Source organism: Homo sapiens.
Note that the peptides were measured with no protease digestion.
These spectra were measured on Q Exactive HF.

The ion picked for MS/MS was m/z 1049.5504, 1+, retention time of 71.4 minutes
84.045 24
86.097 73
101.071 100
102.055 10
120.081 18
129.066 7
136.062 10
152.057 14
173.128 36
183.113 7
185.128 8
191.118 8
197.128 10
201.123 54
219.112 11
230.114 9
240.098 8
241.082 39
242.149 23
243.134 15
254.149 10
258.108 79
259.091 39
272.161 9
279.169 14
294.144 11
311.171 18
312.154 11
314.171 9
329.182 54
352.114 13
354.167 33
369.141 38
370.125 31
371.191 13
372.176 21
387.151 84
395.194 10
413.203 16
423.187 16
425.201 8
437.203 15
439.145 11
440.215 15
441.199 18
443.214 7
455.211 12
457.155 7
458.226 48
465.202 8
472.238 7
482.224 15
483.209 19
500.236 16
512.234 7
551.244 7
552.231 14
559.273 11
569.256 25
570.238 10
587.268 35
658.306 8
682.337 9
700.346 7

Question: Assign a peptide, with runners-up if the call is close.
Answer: SLQEEIAFL (confidence 99%)

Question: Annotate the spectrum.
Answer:
y2 279.17
b2 201.12
b3 329.18
b4 458.23
b5 587.27
b6 700.35
b4-18 440.22
b4-17 441.20
b5-18 569.26
b5-17 570.24
b6-18 682.34
a2 173.13
a5 559.27
int EIA 314.17
int EEI-18 354.17
int QEE-18 369.14
int LQE 371.19
int EEI 372.18
int QEE 387.15
int EEIA 443.21
int LQEE 500.24
imm E-18 84.05
imm L/I 86.10
imm Q 101.07
imm E 102.06
imm F 120.08